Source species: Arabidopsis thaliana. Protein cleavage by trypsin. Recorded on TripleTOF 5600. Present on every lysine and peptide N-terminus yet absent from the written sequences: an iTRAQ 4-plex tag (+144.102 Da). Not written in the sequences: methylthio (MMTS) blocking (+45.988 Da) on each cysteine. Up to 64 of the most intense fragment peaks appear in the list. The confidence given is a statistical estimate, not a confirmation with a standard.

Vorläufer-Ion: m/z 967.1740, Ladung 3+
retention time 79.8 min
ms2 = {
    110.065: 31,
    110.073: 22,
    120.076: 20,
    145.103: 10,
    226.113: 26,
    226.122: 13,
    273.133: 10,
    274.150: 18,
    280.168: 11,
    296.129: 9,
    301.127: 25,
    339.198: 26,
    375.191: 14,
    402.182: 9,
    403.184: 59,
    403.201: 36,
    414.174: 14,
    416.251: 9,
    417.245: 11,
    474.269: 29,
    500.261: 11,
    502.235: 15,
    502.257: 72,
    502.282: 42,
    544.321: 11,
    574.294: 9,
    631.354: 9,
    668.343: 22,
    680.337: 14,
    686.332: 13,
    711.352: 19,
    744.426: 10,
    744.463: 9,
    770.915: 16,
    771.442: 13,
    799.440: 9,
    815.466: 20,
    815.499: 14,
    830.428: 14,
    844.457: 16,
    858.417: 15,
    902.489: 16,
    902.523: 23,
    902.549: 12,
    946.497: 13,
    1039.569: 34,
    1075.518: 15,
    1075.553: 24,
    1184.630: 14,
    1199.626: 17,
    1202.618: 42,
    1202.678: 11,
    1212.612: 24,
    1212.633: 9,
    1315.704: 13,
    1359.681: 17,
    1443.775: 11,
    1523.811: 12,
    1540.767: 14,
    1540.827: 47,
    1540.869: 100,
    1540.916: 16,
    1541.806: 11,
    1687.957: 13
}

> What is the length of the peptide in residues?
23 residues long.

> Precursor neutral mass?
Result 2898.500 Da; calc: (m/z − 1.00728) × 3.

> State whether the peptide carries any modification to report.
No.

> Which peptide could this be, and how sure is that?
EEVPSLFEHFPQIYHSALSQQLR
Posterior probability: 99%
Alternative assignments: -

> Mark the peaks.
H immonium (110.07); b1 (274.15); b2 (403.20); a3 (474.27); b3 (502.26); y4 (544.32); y5 (631.35); b5-H2O (668.34); b10++ (680.34); internal PSLFEH (711.35); y6 (744.43); y13++ (770.92); a6 (771.44); b6 (799.44); y7 (815.47); y14++ (844.46); y8 (902.49); b7 (946.50); y9 (1039.57); b8 (1075.55); y10-H2O (1184.63); y20++ (1199.63); y10 (1202.62); b9 (1212.61); y11 (1315.70); b10 (1359.68); y12 (1443.78); y13-NH3 (1523.81); y13 (1540.83)

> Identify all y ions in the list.
y4, y5, y6, y7, y8, y9, y10, y11, y12, y13, y14 and y20.

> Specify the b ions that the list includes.
b1, b2, b3, b6, b7, b8, b9 and b10.

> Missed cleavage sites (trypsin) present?
No missed sites.